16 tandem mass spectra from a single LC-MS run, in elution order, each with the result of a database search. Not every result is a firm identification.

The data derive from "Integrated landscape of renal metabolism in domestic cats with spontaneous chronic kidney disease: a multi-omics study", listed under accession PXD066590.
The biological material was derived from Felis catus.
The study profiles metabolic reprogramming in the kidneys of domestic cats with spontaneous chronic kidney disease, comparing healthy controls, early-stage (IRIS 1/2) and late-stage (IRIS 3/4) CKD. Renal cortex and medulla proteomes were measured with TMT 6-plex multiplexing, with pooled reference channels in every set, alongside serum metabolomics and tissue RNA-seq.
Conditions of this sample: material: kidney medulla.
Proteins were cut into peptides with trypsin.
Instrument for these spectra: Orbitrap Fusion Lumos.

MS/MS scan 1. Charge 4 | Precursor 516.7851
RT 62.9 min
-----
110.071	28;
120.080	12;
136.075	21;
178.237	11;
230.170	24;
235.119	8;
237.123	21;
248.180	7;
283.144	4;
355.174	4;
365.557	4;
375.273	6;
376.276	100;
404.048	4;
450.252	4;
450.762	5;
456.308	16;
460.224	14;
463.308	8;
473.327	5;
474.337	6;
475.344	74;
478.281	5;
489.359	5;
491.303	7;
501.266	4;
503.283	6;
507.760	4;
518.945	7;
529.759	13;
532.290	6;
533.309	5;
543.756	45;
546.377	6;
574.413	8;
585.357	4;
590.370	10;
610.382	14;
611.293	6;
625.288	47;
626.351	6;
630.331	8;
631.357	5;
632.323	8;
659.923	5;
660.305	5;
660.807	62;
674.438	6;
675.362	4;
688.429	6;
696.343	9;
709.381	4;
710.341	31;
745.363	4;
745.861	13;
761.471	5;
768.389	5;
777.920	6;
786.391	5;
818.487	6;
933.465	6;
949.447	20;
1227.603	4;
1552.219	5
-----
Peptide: [TMT6plex]-DN[Deamidated]PQTHYYAVAVVK[TMT6plex] (near certain, 98%)
Calculated monoisotopic mass: 2063.1093 Da
Intensity explained: 58%
Protein match: Serotransferrin (TF, Q29443)
Residues the ladder does not order: D1-N2, Q4-T5, H6-Y7
Peak labels: 376.276 -> y1, 475.344 -> y2, 660.807 -> b9++, 625.288 -> b8++, 543.756 -> b7++, 710.341 -> b10++, 110.071 -> immonium H, 230.170 -> cleaved tag, 136.075 -> immonium Y, 460.224 -> b2, 745.861 -> b11++, 574.413 -> y3, 503.283 -> y11+++, 786.391 -> b5, 631.357 -> y9-NH3++

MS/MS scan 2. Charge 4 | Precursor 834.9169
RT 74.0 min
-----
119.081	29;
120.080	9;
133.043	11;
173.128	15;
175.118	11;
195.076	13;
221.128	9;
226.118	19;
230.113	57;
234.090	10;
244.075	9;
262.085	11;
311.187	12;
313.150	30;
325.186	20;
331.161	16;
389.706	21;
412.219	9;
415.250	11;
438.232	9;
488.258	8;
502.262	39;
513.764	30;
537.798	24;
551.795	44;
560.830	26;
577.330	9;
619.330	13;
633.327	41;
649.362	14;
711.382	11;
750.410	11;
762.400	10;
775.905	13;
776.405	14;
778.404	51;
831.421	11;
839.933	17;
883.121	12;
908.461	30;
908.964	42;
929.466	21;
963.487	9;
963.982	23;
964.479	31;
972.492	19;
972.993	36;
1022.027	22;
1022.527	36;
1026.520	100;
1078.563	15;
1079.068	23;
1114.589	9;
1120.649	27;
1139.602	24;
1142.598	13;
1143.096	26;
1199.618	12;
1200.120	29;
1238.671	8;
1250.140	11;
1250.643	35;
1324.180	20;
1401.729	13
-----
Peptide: TQTVC[Carbamidomethyl]TFTNGALVQHQEWDGK[TMT6plex]ESTITR (near certain, 99%)
Calculated monoisotopic mass: 3335.6407 Da
Intensity explained: 48%
Residues the ladder does not order: T1-Q2, V4-F7, G10-A11, W18-D19, G20-E22, S23-T26
Peak labels: 230.113 -> b2, 908.964 -> y13++ isotope, 972.993 -> y14++ isotope, 1022.527 -> y15++ isotope, 964.479 -> y14-NH3++ isotope, 908.461 -> y13++, 313.150 -> b3-H2O, 1200.120 -> y19++ isotope, 1120.649 -> y8, 560.830 -> y8++, 1143.096 -> y18++ isotope, 1079.068 -> y16++ isotope, 963.982 -> y14-NH3++, 1022.027 -> y15++, 972.492 -> y14++, 839.933 -> y12++, 331.161 -> b3, 1078.563 -> y16++, 776.405 -> y11++ isotope, 775.905 -> y11++, 1142.598 -> y18++, 1199.618 -> y19++, 1250.140 -> y20++, 711.382 -> y10++, 175.118 -> y1, 831.421 -> y12-NH3++, 133.043 -> immonium C(cam), 577.330 -> y5, 412.219 -> b4-H2O, 120.080 -> immonium F, 963.487 -> y14-H2O++

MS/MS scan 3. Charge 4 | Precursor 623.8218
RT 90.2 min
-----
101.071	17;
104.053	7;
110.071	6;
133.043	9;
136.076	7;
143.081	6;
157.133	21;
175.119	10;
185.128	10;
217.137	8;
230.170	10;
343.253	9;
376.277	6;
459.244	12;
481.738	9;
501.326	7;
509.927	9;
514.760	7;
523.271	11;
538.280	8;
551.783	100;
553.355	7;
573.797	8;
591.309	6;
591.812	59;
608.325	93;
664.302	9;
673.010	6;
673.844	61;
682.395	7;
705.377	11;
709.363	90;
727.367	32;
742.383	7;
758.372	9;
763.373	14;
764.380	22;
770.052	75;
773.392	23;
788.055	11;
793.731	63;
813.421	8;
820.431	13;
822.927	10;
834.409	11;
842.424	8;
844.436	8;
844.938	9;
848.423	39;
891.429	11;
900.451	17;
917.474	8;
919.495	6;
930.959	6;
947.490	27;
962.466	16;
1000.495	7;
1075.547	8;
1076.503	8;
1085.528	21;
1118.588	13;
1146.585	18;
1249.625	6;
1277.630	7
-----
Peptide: LAQYRSEVQAMLGQSAEELRGR (near certain, 99%)
Calculated monoisotopic mass: 2491.2602 Da
Intensity explained: 77%
Protein match: Apolipoprotein E (NOP53, A0ABI7Y5R7)
Residues the ladder does not order: S6-E7, S15-E18, L19-G21
Peak labels: 551.783 -> y10++, 608.325 -> y11++, 709.363 -> y13++, 770.052 -> y20+++, 793.731 -> y21+++, 673.844 -> y12++, 848.423 -> b7, 727.367 -> y19+++, 947.490 -> b8, 773.392 -> y14++, 764.380 -> y14-H2O++, 1085.528 -> y10-NH3, 157.133 -> a2, 1146.585 -> b10, 101.071 -> immonium Q, 900.451 -> y8-NH3, 1118.588 -> a10, 820.431 -> a7, 459.244 -> y8++, 523.271 -> y9++, 175.119 -> y1, 185.128 -> b2, 822.927 -> y15++, 1075.547 -> b9, 573.797 -> b10++, 538.280 -> b9++, 813.421 -> y7-NH3, 917.474 -> y8, 742.383 -> y6-NH3, 1277.630 -> b11, 1000.495 -> y18-NH3++, 514.760 -> y9-NH3++, 501.326 -> y4, 136.076 -> immonium Y, 104.053 -> immonium M, 673.010 -> y18+++, 930.959 -> y17++, 1249.625 -> a11, 919.495 -> a8

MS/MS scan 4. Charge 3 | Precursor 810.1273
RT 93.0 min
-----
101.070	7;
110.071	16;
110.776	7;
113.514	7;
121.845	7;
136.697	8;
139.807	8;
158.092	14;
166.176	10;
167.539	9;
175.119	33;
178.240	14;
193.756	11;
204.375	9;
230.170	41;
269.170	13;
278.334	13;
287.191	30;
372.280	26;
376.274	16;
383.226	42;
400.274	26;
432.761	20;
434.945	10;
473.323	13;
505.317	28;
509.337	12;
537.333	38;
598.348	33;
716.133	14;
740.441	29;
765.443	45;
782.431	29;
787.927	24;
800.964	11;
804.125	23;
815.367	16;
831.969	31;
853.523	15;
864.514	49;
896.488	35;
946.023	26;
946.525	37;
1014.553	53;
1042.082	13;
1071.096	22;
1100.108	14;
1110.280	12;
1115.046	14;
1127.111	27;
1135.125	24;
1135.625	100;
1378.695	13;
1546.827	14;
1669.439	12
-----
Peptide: [TMT6plex]-GIHVEVPAAEADRLGPLQVAR selected as M+1 (near certain, 99%)
Calculated monoisotopic mass: 2426.3597 Da
Intensity explained: 67%
Protein match: Electron transfer flavoprotein subunit beta (Etfb, M3VZA6)
Residues the ladder does not order: P7-E10, A11-D12, G15-Q18, V19-A20
Peak labels: 1014.553 -> y19++, 864.514 -> b6, 765.443 -> b5, 383.226 -> b5++, 230.170 -> cleaved tag, 537.333 -> b3, 946.525 -> y18++ isotope, 896.488 -> y17++, 175.119 -> y1, 598.348 -> y11++, 831.969 -> y16++, 287.191 -> b1, 740.441 -> y7, 782.431 -> y15++, 505.317 -> y9++, 372.280 -> a2, 946.023 -> y18++, 400.274 -> b2, 787.927 -> b13++, 804.125 -> parent-NH3+++, 1071.096 -> y20++, 432.761 -> b6++, 110.071 -> immonium H, 853.523 -> y8, 158.092 -> y1-NH3, 1546.827 -> y15-NH3, 1042.082 -> b18++, 269.170 -> b3++, 509.337 -> a3, 101.070 -> immonium Q

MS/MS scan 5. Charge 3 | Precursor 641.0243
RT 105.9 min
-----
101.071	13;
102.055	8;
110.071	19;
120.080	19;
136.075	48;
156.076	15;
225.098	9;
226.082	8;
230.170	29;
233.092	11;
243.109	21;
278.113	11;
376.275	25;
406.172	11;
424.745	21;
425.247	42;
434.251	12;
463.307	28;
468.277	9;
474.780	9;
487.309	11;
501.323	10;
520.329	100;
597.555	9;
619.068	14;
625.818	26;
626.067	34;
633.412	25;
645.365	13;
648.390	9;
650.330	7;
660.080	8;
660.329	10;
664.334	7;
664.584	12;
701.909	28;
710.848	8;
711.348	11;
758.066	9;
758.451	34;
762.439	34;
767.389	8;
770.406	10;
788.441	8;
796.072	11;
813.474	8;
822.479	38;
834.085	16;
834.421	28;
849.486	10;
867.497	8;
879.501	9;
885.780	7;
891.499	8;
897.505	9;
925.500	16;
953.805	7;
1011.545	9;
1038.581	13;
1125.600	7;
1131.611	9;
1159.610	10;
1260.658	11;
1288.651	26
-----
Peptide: YNQILRIEEELGSK[TMT6plex] (near certain, 99%)
Calculated monoisotopic mass: 1920.0519 Da
Intensity explained: 49%
Protein match: phosphopyruvate hydratase (ENO1, A0ABI8AHC4)
Residues the ladder does not order: I7-E8
Peak labels: 520.329 -> y3, 136.075 -> immonium Y, 822.479 -> y12++, 758.451 -> y11++, 230.170 -> cleaved tag, 701.909 -> y10++, 463.307 -> y2, 1288.651 -> b10, 376.275 -> y1, 633.412 -> y4, 243.109 -> internal-NQ, 645.365 -> y9++, 101.071 -> immonium Q, 1260.658 -> a10, 278.113 -> b2, 406.172 -> b3, 1159.610 -> b9, 1131.611 -> a9, 879.501 -> y13++, 788.441 -> b6, 813.474 -> y12-H2O++, 102.055 -> immonium E, 891.499 -> y6

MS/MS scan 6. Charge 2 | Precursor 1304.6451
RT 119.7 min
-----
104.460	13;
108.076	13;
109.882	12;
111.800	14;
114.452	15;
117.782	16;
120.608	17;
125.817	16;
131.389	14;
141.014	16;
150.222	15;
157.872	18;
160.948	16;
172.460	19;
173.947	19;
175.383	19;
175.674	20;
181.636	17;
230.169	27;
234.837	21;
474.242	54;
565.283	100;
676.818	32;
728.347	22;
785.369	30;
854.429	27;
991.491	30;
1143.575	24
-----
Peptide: [TMT6plex]-GYDYGPHFQGILEANLEGNAGR selected as M+1 (toss-up, 60%)
Peak labels: 565.283 -> b3, 474.242 -> y5, 785.369 -> b5, 854.429 -> y16-H2O++, 230.169 -> cleaved tag, 1143.575 -> y11, 728.347 -> b4

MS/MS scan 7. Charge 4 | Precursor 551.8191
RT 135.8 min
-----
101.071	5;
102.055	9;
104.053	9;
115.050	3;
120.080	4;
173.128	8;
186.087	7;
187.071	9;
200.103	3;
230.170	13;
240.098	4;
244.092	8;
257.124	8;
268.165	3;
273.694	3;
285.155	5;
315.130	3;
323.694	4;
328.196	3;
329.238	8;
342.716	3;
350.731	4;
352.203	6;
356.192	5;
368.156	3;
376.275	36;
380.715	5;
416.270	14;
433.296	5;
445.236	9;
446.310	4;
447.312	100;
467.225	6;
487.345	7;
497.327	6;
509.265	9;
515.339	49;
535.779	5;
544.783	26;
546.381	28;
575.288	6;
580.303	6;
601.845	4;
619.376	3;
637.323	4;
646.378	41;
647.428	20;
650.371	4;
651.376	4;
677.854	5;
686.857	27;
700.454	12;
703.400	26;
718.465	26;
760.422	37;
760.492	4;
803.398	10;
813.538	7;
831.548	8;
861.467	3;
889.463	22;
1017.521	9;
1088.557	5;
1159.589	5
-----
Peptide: [TMT6plex]-VSVMGGEQAANVLATVAK[TMT6plex] selected as M+1 (near certain, 99%)
Calculated monoisotopic mass: 2202.2448 Da
Intensity explained: 75%
Protein match: methylcrotonoyl-CoA carboxylase (MCCC2, A0ABI8ABF5)
Residues the ladder does not order: N11-V12
Peak labels: 447.312 -> y2, 515.339 -> b3, 646.378 -> b4, 760.422 -> b6, 376.275 -> y1, 546.381 -> y3, 703.400 -> b5, 718.465 -> y5, 889.463 -> b7, 647.428 -> y4, 416.270 -> b2, 230.170 -> cleaved tag, 700.454 -> y5-H2O, 102.055 -> immonium E, 187.071 -> internal-GE, 1017.521 -> b8, 104.053 -> immonium M, 831.548 -> y6, 244.092 -> internal-GGE, 329.238 -> b1, 257.124 -> internal-AAN, 813.538 -> y6-H2O, 487.345 -> a3, 186.087 -> internal-AN, 497.327 -> b3-H2O, 1159.589 -> b10, 356.192 -> internal-AANV, 101.071 -> immonium Q, 285.155 -> internal-ANV, 1088.557 -> b9, 350.731 -> y5-H2O++, 273.694 -> y3++, 315.130 -> internal-GEQ, 115.050 -> internal-GG, 861.467 -> a7, 200.103 -> internal-QA

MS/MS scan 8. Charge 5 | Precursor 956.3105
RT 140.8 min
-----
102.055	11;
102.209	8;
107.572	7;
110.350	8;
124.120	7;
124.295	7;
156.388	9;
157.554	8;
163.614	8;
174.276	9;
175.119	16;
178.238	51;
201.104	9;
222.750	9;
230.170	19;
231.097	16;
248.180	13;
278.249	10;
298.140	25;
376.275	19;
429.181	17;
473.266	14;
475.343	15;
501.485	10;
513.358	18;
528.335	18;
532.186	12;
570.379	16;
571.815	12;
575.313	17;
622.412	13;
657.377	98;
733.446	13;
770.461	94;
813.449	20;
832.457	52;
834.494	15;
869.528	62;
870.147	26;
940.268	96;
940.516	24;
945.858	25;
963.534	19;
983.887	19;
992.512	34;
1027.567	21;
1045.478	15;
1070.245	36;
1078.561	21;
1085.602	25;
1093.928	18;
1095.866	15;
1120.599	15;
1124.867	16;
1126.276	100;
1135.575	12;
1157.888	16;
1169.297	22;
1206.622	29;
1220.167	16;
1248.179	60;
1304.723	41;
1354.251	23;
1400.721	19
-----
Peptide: [TMT6plex]-AQVEIVTDGEEPAEMIQVLGPK[TMT6plex]PALK[TMT6plex]EGNPEEDLTADR selected as M+1 (very likely, 90%)
Calculated monoisotopic mass: 4775.5148 Da
Intensity explained: 58%
Protein match: Gelsolin-like domain-containing protein (CAPG, A0ABI7W0S4)
Residues the ladder does not order: A1-V3, T7-D8, G9-E10, E14-I16, P21-K22, P23-N29, P30-D33, L34-D37
Peak labels: 1126.276 -> y27+++, 657.377 -> b4, 770.461 -> b5, 869.528 -> b6, 1248.179 -> y19++, 832.457 -> y19+++, 1304.723 -> y20++, 1070.245 -> y25+++, 992.512 -> y16++, 870.147 -> y20+++, 1085.602 -> b8, 945.858 -> y22+++, 298.140 -> internal-EPA, 1354.251 -> y21++, 1169.297 -> y28+++, 813.449 -> y18+++, 230.170 -> cleaved tag, 1400.721 -> b11, 528.335 -> b3, 1093.928 -> y26+++, 429.181 -> internal-PAEM, 575.313 -> y5, 175.119 -> y1, 1045.478 -> y9, 102.055 -> immonium E

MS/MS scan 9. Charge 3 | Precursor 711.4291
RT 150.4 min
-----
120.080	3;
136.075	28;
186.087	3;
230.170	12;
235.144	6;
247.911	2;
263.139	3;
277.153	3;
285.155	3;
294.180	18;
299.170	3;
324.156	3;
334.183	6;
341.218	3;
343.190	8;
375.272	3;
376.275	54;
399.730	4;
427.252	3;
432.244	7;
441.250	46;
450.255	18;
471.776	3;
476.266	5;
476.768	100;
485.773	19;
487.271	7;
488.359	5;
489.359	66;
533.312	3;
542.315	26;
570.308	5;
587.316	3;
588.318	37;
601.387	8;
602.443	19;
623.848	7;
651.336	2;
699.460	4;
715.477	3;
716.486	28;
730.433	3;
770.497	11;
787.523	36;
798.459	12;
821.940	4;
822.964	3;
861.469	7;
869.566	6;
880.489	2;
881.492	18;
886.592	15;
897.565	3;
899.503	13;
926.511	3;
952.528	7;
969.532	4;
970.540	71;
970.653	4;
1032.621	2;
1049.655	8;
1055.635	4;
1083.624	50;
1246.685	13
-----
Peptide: [TMT6plex]-EQTPLTALYVANLIK[TMT6plex] (near certain, 99%)
Calculated monoisotopic mass: 2131.2658 Da
Intensity explained: 62%
Protein match: Aldehyde dehydrogenase domain-containing protein (ALDH2, A0ABI8ADG5)
Residues the ladder does not order: E1-Q2, P4-L5
Peak labels: 970.540 -> b7, 489.359 -> y2, 376.275 -> y1, 1083.624 -> b8, 588.318 -> b3, 787.523 -> y5, 136.075 -> immonium Y, 716.486 -> y4, 602.443 -> y3, 881.492 -> b6-H2O, 886.592 -> y6, 1246.685 -> b9, 899.503 -> b6, 798.459 -> b5, 230.170 -> cleaved tag, 770.497 -> y5-NH3, 1049.655 -> y7, 952.528 -> b7-H2O, 487.271 -> b2, 869.566 -> y6-NH3, 235.144 -> internal-YV-CO, 570.308 -> b3-H2O, 699.460 -> y4-NH3, 1055.635 -> a8, 186.087 -> internal-AN, 263.139 -> internal-YV, 285.155 -> internal-VAN, 277.153 -> internal-LY, 341.218 -> internal-NLI, 299.170 -> internal-ANL, 1032.621 -> y7-NH3

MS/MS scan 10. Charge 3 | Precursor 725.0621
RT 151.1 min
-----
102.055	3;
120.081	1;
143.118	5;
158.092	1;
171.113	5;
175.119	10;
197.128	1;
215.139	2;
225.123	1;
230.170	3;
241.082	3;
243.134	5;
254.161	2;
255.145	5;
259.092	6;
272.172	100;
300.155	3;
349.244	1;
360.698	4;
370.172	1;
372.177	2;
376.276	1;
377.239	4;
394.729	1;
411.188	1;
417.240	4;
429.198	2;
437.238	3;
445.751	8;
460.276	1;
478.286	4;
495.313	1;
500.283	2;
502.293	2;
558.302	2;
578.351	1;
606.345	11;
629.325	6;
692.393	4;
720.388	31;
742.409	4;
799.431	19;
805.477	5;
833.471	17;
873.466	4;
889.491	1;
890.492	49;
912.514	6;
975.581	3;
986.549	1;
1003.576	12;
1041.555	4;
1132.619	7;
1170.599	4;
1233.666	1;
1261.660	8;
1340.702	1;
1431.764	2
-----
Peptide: [TMT6plex]-FTQNLGLEELGIELDPR (near certain, 99%)
Calculated monoisotopic mass: 2172.1629 Da
Intensity explained: 92%
Protein match: Dihydrolipoyl dehydrogenase (DLD, A0ABI7X6D9)
Residues the ladder does not order: L14-D15
Peak labels: 272.172 -> y2, 890.492 -> b6, 720.388 -> b4, 799.431 -> y7, 833.471 -> b5, 1003.576 -> b7, 606.345 -> b3, 175.119 -> y1, 1261.660 -> b9, 1132.619 -> b8, 912.514 -> y8, 259.092 -> internal-EE, 629.325 -> y5, 255.145 -> y2-NH3, 171.113 -> internal-LG, 143.118 -> internal-LG-CO, 805.477 -> a5, 243.134 -> internal-LE, 478.286 -> b2, 742.409 -> y6, 1041.555 -> y9, 692.393 -> a4, 873.466 -> b6-NH3, 1170.599 -> y10, 377.239 -> b1, 975.581 -> a7, 241.082 -> internal-EE-H2O, 230.170 -> cleaved tag, 102.055 -> immonium E, 300.155 -> internal-GLE, 215.139 -> internal-LE-CO, 254.161 -> y2-H2O, 372.177 -> internal-LEE, 500.283 -> y4, 429.198 -> internal-GLEE, 1431.764 -> b11, 225.123 -> internal-LE-H2O, 1340.702 -> y12, 578.351 -> a3, 158.092 -> y1-NH3, 1233.666 -> a9, 986.549 -> b7-NH3, 370.172 -> y3-NH3, 120.081 -> immonium F, 460.276 -> b2-H2O, 349.244 -> a1

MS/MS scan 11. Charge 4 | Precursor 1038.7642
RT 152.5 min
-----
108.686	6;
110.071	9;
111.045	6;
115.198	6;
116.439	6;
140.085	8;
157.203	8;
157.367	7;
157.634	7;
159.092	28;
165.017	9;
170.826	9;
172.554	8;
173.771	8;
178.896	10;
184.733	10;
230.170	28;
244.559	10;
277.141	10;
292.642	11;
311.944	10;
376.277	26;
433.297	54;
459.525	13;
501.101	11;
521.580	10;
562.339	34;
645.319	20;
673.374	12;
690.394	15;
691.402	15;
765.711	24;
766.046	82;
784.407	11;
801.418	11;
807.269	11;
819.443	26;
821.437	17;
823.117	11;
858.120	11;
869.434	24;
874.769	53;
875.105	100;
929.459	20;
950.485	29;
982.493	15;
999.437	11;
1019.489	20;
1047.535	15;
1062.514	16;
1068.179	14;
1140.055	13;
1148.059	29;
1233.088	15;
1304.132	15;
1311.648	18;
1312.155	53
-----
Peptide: [TMT6plex]-WNDNDRPK[TMT6plex]EFNFASDVLDYWTQMEQEGK[TMT6plex] selected as M+2 (very likely, 90%)
Calculated monoisotopic mass: 4149.0147 Da
Intensity explained: 62%
Protein match: medium-chain acyl-CoA ligase (ACSM1, A0ABI7Z394)
Residues the ladder does not order: W1-D3, N4-D15, V16-D18, Y19-Q22
Peak labels: 875.105 -> b18+++ isotope, 766.046 -> b15+++ isotope, 433.297 -> y2, 1312.155 -> b18++ isotope, 874.769 -> b18+++, 562.339 -> y3, 950.485 -> y6, 1148.059 -> b15++, 230.170 -> cleaved tag, 159.092 -> immonium W, 819.443 -> y5, 376.277 -> y1, 765.711 -> b15+++, 645.319 -> b3, 929.459 -> b11-NH3++, 1311.648 -> b18++, 691.402 -> y4 isotope, 690.394 -> y4, 673.374 -> y4-NH3, 801.418 -> y5-H2O

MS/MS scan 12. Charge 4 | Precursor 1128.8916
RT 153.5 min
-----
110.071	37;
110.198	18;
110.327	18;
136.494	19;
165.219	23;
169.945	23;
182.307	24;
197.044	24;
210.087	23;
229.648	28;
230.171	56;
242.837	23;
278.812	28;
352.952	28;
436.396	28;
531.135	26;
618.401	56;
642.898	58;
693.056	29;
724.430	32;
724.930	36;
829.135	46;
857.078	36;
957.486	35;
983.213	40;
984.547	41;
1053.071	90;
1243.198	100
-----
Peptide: [TMT6plex]-AK[TMT6plex]LTISPDYAYGATGHPGIIPPNATLVFDVELLK[TMT6plex]LE selected as M+1 (toss-up, 60%)
Peak labels: 1243.198 -> b20++, 1053.071 -> b16++, 642.898 -> b8++, 618.401 -> y3, 230.171 -> cleaved tag, 829.135 -> b20+++, 984.547 -> b15++, 110.071 -> immonium H, 724.930 -> b9++ isotope, 724.430 -> b9++

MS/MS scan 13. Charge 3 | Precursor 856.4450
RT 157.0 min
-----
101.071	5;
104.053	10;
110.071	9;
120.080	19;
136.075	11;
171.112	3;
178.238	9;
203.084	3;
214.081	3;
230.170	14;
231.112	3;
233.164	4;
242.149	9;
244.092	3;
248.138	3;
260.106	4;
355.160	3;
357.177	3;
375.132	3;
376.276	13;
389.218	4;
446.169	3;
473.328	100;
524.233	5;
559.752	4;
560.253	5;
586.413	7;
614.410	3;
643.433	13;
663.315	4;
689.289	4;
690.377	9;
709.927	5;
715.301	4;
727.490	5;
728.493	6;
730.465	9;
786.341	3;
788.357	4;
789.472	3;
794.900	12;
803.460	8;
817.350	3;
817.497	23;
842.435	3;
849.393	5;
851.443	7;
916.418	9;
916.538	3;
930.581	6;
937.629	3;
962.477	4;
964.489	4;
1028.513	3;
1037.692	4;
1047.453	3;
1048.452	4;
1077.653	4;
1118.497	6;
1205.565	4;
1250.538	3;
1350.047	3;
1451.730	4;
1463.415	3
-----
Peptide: VAMQDATAQMAMLQFISSGLPK[TMT6plex] (near certain, 99%)
Calculated monoisotopic mass: 2566.3160 Da
Intensity explained: 61%
Protein match: Aconitate hydratase, mitochondrial (ACO2, A0ABI8ADN6)
Residues the ladder does not order: V1-A2, M3-A8, M12-Q14
Peak labels: 473.328 -> y2, 817.497 -> y6, 120.080 -> immonium F, 230.170 -> cleaved tag, 643.433 -> y4, 376.276 -> y1, 104.053 -> immonium M, 730.465 -> y5, 916.418 -> b9, 242.149 -> internal-LQ, 586.413 -> y3, 930.581 -> y7, 1118.497 -> b11, 101.071 -> immonium Q, 260.106 -> internal-MQ, 1077.653 -> y8, 389.218 -> internal-LQF, 1048.452 -> b10 isotope, 788.357 -> b8, 446.169 -> internal-AMQD, 244.092 -> internal-QD, 375.132 -> internal-MQD, 203.084 -> internal-AM, 1047.453 -> b10, 171.112 -> b2

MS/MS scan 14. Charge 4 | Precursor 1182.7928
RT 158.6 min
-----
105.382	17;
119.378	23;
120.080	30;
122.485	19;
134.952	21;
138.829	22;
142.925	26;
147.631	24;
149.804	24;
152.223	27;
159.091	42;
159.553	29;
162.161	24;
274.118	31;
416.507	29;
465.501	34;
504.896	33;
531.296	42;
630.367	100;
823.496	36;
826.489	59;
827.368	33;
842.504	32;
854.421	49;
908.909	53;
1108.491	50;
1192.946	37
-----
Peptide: [TMT6plex]-ATEVPVSWESFNN[Deamidated]GDC[Carbamidomethyl]FILDLGNDIYQWC[Carbamidomethyl]GSNSNRFER selected as M+1 (toss-up, 40%); [TMT6plex]-ATEVPVSWESFNNGDC[Carbamidomethyl]FILDLGNDIYQWC[Carbamidomethyl]GSNSNRFER selected as M+2 (long shot, 10%); [TMT6plex]-ATEVPVSWESFN[Deamidated]NGDC[Carbamidomethyl]FILDLGNDIYQWC[Carbamidomethyl]GSNSNRFER selected as M+1 (long shot, 10%)
Peak labels for the leading candidate: 630.367 -> b4, 826.489 -> b6, 908.909 -> y14++, 1108.491 -> y18++, 159.091 -> immonium W, 531.296 -> b3, 120.080 -> immonium F

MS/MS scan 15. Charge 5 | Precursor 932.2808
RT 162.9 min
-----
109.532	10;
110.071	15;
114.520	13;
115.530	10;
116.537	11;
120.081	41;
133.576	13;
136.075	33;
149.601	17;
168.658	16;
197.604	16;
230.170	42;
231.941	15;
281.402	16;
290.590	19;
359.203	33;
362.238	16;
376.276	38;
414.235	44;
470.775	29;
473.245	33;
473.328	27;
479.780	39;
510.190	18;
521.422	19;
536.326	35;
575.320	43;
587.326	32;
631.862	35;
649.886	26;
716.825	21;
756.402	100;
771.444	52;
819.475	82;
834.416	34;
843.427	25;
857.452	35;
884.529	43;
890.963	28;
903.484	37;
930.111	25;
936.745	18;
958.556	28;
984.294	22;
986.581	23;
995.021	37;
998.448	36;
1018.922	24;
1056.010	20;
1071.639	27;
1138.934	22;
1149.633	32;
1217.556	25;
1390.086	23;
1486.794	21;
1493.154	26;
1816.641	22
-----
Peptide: [TMT6plex]-THLYTLILNPDN[Deamidated]SFEILVDQSVVNSGNLLNDMTPSVNPSR (long shot, 30%); [TMT6plex]-THLYTLILNPDNSFEILVDQSVVNSGNLLNDMTPSVNPSR selected as M+1 (long shot, 20%)
Peak labels for the leading candidate: 756.402 -> y7, 414.235 -> b5-H2O++, 230.170 -> cleaved tag, 120.081 -> immonium F, 479.780 -> b6++, 995.021 -> b15++, 857.452 -> y8, 536.326 -> b7++, 473.245 -> y4, 136.075 -> immonium Y, 359.203 -> y3, 470.775 -> b6-H2O++, 958.556 -> b6, 1071.639 -> b7, 649.886 -> b9++, 1217.556 -> y11, 110.071 -> immonium H

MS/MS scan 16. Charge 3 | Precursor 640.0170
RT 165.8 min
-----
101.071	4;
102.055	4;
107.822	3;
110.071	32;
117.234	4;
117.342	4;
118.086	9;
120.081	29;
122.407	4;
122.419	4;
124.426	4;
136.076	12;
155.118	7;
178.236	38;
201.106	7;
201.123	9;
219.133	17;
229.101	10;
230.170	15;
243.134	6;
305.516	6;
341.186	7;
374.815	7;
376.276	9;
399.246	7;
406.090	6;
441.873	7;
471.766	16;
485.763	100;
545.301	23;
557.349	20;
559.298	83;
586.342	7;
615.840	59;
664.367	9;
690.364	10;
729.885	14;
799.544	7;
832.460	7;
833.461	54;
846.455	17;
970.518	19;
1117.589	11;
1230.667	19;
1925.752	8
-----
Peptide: [TMT6plex]-VLDFEHFLPMLQTV (near certain, 99%)
Calculated monoisotopic mass: 1917.0273 Da
Intensity explained: 70%
Protein match: Myosin light polypeptide 6 (MYL6B, A0ABI7ZUQ2)
Residues the ladder does not order: V1-D3, F4-E5, L11-Q12
Peak labels: 485.763 -> b6++, 559.298 -> b7++, 615.840 -> b8++, 833.461 -> b5, 110.071 -> immonium H, 120.081 -> immonium F, 557.349 -> b3, 1230.667 -> b8, 970.518 -> b6, 219.133 -> y2, 230.170 -> cleaved tag, 729.885 -> b10++, 1117.589 -> b7, 229.101 -> internal-PM, 664.367 -> b9++, 118.086 -> y1, 201.123 -> y2-H2O, 201.106 -> internal-PM-CO, 101.071 -> immonium Q, 102.055 -> immonium E